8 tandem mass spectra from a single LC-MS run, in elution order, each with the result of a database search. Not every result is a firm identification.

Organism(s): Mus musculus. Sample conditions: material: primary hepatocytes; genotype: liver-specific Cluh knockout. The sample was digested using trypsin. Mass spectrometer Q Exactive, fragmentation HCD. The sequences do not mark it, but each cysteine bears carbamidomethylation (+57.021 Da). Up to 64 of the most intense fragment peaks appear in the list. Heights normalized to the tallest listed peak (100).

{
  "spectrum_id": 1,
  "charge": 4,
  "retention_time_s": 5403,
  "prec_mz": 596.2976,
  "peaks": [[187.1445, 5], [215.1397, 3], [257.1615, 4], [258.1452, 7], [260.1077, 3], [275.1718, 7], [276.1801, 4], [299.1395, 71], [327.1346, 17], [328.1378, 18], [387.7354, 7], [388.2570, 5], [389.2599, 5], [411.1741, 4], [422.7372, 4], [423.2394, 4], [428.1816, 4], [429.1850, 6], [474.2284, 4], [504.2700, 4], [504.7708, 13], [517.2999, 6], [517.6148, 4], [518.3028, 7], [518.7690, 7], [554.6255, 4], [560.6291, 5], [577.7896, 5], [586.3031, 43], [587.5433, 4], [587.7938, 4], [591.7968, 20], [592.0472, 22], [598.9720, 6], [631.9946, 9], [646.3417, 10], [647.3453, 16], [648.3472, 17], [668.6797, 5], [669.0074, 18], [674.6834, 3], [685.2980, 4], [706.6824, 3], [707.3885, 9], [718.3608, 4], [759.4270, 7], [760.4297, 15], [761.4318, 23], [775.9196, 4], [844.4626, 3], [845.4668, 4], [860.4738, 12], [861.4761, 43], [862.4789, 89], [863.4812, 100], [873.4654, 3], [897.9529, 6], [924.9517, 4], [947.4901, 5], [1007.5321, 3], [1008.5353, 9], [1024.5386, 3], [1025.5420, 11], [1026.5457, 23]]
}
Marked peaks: y2 +QK (275.17); y3 +L (388.26); y4 +Q[Deamidated] (517.30); y5 +E (646.34); y6 +L (759.43); y7 +T (860.47); y12^2+ (707.39); y13^2+ +H (775.92); y13^3+ (517.61); y14^3+ +E (560.63); y15^2+ +D (897.95); y15^3+ (598.97); y16^2+ +V (947.49); y16^3+ (631.99); y17^3+ +Q (674.68); y18^3+ +M (718.36); y2-H2O (257.16); y2-NH3 (258.15); b6-H2O (685.30); precursor-H2O^4+ (591.80); precursor-NH3^4+ (592.05)
Matches: {"QTMQVDEHARPQTTLEQ[Deamidated]LQK": "98%"}

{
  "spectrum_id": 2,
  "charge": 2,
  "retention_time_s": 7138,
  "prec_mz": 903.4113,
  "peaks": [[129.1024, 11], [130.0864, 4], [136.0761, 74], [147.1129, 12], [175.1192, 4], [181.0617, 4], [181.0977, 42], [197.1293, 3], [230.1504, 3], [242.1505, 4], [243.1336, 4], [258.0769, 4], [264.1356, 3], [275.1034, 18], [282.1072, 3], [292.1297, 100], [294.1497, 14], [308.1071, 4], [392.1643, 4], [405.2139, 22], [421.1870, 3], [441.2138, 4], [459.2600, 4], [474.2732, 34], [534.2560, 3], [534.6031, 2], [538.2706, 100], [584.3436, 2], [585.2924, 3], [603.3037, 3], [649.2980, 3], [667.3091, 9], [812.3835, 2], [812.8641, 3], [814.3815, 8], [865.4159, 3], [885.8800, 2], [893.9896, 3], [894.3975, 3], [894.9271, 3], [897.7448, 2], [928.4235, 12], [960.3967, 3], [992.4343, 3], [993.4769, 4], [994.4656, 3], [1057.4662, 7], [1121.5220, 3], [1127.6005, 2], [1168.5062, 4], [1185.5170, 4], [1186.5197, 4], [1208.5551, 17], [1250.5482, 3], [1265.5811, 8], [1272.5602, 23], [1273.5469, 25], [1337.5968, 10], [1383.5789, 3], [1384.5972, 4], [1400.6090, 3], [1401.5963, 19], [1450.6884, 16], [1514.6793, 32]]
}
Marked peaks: y1 +K (147.11); y2 +M[Oxidation] (294.15); y3 +F (441.21); y4 +P (538.27); y5 +E (667.31); y6 +F (814.38); y7 +N (928.42); y8 +E (1057.47); y9 +Q (1185.52); y10 +S (1272.56); y11 +Q[Deamidated] (1401.60); y12 +L (1514.68); b2 +YQ (292.13); b3 +L (405.21); b4 +Q[Deamidated] (534.26); b8 (992.43); y1-H2O (129.10); y1-NH3 (130.09); y2-CH4SO (230.15); y4-CH4SO (474.27); y5-H2O (649.30); y9-CH4SO (1121.52); y9-NH3 (1168.51); y10-CH4SO (1208.56); y11-CH4SO (1337.60); y11-H2O (1383.58); y12-CH4SO (1450.69); y13-H2O^2+ (812.86); b2-NH3 (275.10); a2 (264.14); precursor-H2O^2+ (894.40); int. QL (242.15); int. LQ[Deamidated] (243.13); int. PFM[Oxidation] (392.16); immonium Y (136.08); y9 isotope (1186.52)
Matches: {"YQLQ[Deamidated]SQENFEPFM[Oxidation]K": "98%"}

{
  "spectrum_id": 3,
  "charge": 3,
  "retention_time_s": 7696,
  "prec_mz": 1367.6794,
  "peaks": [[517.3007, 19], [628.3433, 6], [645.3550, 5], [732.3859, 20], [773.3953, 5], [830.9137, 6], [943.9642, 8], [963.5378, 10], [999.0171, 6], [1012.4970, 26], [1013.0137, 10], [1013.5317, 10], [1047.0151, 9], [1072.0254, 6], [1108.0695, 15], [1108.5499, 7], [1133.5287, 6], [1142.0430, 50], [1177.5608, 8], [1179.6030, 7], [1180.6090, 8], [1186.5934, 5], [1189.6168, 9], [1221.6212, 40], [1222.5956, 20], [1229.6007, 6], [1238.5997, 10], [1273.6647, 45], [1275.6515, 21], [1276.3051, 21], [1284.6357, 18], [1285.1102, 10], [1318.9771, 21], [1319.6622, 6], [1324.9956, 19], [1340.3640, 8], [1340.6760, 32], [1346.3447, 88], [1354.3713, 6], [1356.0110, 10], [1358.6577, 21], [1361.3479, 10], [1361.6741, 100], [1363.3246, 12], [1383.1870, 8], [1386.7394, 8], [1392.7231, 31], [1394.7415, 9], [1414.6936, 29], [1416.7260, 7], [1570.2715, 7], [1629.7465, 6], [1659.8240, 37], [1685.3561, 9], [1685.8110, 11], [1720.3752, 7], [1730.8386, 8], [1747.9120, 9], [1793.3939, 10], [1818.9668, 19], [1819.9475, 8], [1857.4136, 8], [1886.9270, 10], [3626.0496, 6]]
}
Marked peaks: y5 (517.30); y6 +Q (645.36); y7 +S (732.39); y12 (1273.66); y13 +L (1386.74); y16 +TLM[Oxidation] (1747.91); y17 +A (1818.97); y21^2+ (1108.07); y24^2+ +AGV (1221.62); b9 (963.54); b11 +SE (1179.60); b15 (1659.82); b16 +A (1730.84); b18 +GV (1886.93); b18^2+ (943.96); b19^2+ +H (1012.50); b22^2+ +SGD (1142.04); b23^2+ +A (1177.56); b25^2+ +TL (1284.64); b27^2+ +M[Oxidation]L (1414.69); b32^2+ (1685.36); y24-CH4SO^2+ (1189.62); b20-H2O^2+ (1047.02); b22-NH3^2+ (1133.53); precursor-CH4SO^3+ (1346.34); precursor-H2O^3+ (1361.67); b11 isotope (1180.61)
Matches: {"EGRVISHAISEHVEDAGVHSGDATLM[Oxidation]LPTQ[Deamidated]TISQGAIEK": "80%", "other": "20%"}

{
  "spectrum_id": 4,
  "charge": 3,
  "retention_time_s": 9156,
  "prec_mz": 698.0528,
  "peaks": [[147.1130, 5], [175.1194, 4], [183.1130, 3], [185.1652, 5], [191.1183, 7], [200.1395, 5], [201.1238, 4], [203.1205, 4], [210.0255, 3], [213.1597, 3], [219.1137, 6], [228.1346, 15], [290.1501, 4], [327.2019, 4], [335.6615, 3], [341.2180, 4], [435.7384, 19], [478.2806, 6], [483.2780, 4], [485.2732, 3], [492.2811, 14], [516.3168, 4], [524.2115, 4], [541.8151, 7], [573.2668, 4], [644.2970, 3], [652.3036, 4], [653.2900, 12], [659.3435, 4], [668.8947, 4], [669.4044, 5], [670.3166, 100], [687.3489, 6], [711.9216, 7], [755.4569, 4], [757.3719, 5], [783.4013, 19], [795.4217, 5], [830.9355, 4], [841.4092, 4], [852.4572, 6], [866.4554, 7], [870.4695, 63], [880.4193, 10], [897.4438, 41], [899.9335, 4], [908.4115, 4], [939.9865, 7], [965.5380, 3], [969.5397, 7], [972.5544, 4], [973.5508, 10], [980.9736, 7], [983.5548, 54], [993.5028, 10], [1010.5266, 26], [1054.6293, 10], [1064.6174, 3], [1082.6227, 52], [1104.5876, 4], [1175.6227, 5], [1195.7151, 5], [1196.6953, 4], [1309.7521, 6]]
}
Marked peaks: y1 +K (147.11); y5 (573.27); y6 +P (670.32); y6^2+ (335.66); y7 +L (783.40); y8 +N (897.44); y9 +I (1010.53); b8 (870.47); b8^2+ (435.74); b9 +L (983.55); b9^2+ (492.28); b10 +V (1082.62); b10^2+ (541.82); b11 +I (1195.72); b12 +N (1309.75); b13^2+ +L (711.92); y6-H2O (652.30); y6-NH3 (653.29); y8-NH3 (880.42); y9-NH3 (993.50); b8-H2O (852.46); b9-H2O (965.54); b9-H2O^2+ (483.28); b10-H2O (1064.62); a10 (1054.63); int. SI-H2O (183.11); int. LV-CO (185.17); int. IN-CO (200.14); int. SI (201.12); int. LV (213.16); int. IN (228.13); int. VIN (327.20); int. INL (341.22); int. PN[Ammonia-loss]NNT (524.21)
Matches: {"LIRDGSIDLVINLPN[Ammonia-loss]NNTK": "15%", "LIRDGSIDLVINLPNN[Ammonia-loss]NTK": "15%", "LIRDGSIDLVINLPNNN[Ammonia-loss]TK": "15%", "other": "55%"}

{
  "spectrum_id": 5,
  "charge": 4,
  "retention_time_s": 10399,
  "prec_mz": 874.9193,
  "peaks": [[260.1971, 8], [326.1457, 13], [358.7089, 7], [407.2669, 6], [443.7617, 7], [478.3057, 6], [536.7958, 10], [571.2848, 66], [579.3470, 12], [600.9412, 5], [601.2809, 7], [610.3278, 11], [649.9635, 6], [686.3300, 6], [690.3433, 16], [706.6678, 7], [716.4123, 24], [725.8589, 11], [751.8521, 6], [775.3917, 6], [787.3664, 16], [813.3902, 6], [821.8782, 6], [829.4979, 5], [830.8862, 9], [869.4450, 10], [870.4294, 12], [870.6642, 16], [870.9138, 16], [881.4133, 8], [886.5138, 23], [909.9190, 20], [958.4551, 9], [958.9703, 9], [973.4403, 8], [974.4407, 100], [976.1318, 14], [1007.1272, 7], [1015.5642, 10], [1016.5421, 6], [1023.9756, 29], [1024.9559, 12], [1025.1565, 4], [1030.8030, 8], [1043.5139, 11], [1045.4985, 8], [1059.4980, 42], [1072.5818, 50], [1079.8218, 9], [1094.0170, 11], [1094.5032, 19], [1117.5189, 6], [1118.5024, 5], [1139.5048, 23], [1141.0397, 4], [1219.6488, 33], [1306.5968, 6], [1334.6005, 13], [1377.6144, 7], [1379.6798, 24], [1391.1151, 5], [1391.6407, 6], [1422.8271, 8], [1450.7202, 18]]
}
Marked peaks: y2 +LK (260.20); y3 +F (407.27); y4 +A (478.31); y5 +T (579.35); y6 +H (716.41); y6^2+ (358.71); y7 +I (829.50); y8 +G (886.51); y8^2+ (443.76); y9 +E (1015.56); y10 +G (1072.58); y10^2+ (536.80); y11 +F (1219.65); y11^2+ (610.33); y12 +C (1379.68); y12^2+ (690.34); y13 +A (1450.72); y13^2+ (725.86); y14^2+ +V (775.39); y26^3+ (976.13); b5 (571.28); b12^2+ (751.85); b13^2+ +A (787.37); b14^2+ +S (830.89); b15^2+ +T (881.41); b16^2+ +G (909.92); b17^2+ +E (974.44); b17^3+ (649.96); b18^2+ +V (1023.98); b19^2+ +A (1059.50); b19^3+ (706.67); b20^2+ +C (1139.50); b24^2+ (1334.60); b25^2+ +I (1391.12); b26^3+ +H (973.44); b27^3+ +T (1007.13); b28^3+ +A (1030.80); b29^3+ +F (1079.82); b30^3+ +L (1117.52); b14-H2O^2+ (821.88); precursor-H2O^4+ (870.43); precursor-NH3^4+ (870.66); precursor-NH3^4+ isotope (870.91)
Matches: {"LRDADP[Oxidation]ILRCEM[Oxidation]ASTGEVACFGEGIHTAFLK": "70%", "other": "30%"}

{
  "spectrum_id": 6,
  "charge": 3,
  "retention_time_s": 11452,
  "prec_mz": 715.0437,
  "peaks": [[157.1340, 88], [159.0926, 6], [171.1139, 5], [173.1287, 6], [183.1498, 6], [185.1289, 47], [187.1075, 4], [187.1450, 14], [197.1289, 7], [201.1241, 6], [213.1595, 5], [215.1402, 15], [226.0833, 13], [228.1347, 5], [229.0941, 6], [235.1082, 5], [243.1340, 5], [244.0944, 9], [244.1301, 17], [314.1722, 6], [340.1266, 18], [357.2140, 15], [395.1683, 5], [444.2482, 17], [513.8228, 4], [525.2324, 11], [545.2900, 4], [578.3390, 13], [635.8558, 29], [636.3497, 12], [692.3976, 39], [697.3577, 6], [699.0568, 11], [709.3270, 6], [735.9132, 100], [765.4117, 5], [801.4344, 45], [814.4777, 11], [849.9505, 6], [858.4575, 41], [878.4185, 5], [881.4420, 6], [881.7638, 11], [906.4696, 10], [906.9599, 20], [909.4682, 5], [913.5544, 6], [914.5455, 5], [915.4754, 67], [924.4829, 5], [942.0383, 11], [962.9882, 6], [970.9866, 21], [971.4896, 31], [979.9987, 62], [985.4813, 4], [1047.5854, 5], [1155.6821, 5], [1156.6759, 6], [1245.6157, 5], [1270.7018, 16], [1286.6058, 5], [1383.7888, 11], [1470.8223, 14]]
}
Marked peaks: y2 +D[Dehydrated]K (244.13); y3 +I (357.21); y4 +S (444.25); y5 +T (545.29); y7 +RL (814.48); y8 +V (913.55); y9^2+ +I (513.82); y10 +E (1155.68); y10^2+ (578.34); y11 +D (1270.70); y11^2+ (635.86); y12 +L (1383.79); y12^2+ (692.40); y13 +S (1470.82); y13^2+ (735.91); y14^2+ +M (801.43); y15^2+ +N (858.46); y16^2+ +N (915.48); y17^2+ +E (980.00); b2 +AL (185.13); b3 +E (314.17); y15-NH3^2+ (849.95); y16-H2O^2+ (906.47); y16-NH3^2+ (906.96); y17-H2O^2+ (970.99); y17-NH3^2+ (971.49); b5-NH3 (525.23); a2 (157.13); int. SL-CO (173.13); int. LT-CO (187.15); int. LT-H2O (197.13); int. SL (201.12); int. IV (213.16); int. LT (215.14); int. EN-H2O (226.08); int. NN (229.09); int. LE (243.13); int. EN (244.09); y10 isotope (1156.68)
Matches: {"ALENNMSLDEIVRLTSID[Dehydrated]K": "90%"}

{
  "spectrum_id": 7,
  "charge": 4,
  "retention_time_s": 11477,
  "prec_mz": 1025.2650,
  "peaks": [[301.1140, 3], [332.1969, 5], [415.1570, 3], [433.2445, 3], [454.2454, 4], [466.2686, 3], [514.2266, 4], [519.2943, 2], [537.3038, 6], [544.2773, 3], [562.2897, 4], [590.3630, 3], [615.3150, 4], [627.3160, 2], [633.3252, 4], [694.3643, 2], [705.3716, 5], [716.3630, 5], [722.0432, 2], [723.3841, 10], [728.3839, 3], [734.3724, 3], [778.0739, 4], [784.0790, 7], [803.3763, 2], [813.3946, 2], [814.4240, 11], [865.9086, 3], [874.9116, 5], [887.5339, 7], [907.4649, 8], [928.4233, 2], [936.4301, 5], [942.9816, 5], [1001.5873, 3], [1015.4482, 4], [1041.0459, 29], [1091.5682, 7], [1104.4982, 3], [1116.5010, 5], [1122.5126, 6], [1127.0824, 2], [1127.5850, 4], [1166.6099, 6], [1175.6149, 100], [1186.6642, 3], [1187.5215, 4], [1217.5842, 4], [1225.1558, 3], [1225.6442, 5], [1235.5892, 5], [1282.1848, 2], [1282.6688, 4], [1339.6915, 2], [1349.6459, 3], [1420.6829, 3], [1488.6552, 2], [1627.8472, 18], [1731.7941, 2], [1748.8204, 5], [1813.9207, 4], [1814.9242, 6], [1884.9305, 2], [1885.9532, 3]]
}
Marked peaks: y5 (590.36); y8 +PSL (887.53); y9 +N (1001.59); y11 +GQ (1186.66); y15 (1627.85); y15^2+ (814.42); y16 +W (1813.92); y16^2+ (907.46); y17^2+ +A (942.98); y19^2+ +PV (1041.05); y19^3+ (694.36); y20^2+ +T (1091.57); y21^2+ +A (1127.08); y22^2+ +P (1175.61); y22^3+ (784.08); y23^2+ +V (1225.16); y24^2+ +N (1282.18); y25^2+ +N[Deamidated] (1339.69); b3 +LFA (332.20); b4 +T (433.24); b5 +E (562.29); b6 +A (633.33); b7 +T (734.37); b9 +SD (936.43); b10 +W (1122.51); b11 +L (1235.59); b12 +N (1349.65); b13 +A (1420.68); b16 +N[Deamidated]NV (1748.82); y22-H2O^2+ (1166.61); b5-H2O (544.28); b6-H2O (615.32); b7-H2O (716.36); b10-H2O (1104.50); b11-H2O (1217.58); b16-NH3 (1731.79); int. NAN[Deamidated] (301.11); int. NAN[Deamidated]N (415.16); int. PVAW (454.25); int. PATPV (466.27); int. PATPVA (537.30); y21^2+ isotope (1127.59); y16 isotope (1814.92)
Matches: {"LFATEATSDWLNAN[Deamidated]NVPATPVAWPSQEGQNPSLSSIRK": "50%", "LFATEATSDWLNANN[Deamidated]VPATPVAWPSQEGQNPSLSSIRK": "40%"}

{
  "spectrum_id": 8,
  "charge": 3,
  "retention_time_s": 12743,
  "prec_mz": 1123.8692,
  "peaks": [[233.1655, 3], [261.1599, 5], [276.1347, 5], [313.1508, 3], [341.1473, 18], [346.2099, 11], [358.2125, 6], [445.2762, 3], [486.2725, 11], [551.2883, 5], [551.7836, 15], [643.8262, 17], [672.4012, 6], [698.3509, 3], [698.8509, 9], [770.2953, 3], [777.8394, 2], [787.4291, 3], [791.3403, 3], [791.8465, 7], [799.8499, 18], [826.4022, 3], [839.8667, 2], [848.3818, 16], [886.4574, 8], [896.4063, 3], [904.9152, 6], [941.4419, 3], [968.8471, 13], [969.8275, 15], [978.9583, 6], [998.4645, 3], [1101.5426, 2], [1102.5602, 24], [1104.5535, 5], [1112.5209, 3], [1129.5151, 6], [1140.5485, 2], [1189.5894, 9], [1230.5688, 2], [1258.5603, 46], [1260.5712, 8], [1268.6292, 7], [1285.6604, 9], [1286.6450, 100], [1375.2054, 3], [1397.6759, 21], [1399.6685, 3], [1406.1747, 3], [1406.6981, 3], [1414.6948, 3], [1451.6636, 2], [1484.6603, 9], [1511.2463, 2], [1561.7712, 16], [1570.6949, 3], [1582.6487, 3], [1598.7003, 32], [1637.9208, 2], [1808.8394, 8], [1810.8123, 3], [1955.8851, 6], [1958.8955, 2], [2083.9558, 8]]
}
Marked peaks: y3 +AQK (346.21); y4 +V (445.28); y6 +NL (672.40); y7 +N[Deamidated] (787.43); y10 +PSM (1102.56); y10^2+ (551.78); y11 +S (1189.59); y12 +P (1286.65); y12^2+ (643.83); y13 +Q (1414.69); y14 +F (1561.77); y16^2+ +PL (886.46); b2 +FI (261.16); b8 (998.46); b9 +M (1129.52); b10 +E (1258.56); b12 +PE (1484.66); b13 +N (1598.70); b13^2+ (799.85); b14^2+ +P (848.38); b15 +L (1808.84); b15^2+ (904.92); b16 +F (1955.89); b17 +Q (2083.96); y12-H2O (1268.63); y13-NH3 (1397.68); y13-H2O^2+ (698.85); y20-NH3^2+ (1112.52); b13-NH3^2+ (791.34); b14-NH3^2+ (839.87); b15-NH3^2+ (896.41); a2 (233.17); a10 (1230.57); a13 (1570.69); int. FQ (276.13); int. QPS (313.15); int. PEN (341.15); int. PLF (358.21); int. PLFQ (486.27); int. PENPLF (698.35)
Matches: {"FILDGWHEMEPENPLFQPSPSMN[Deamidated]NLVAQK": "95%"}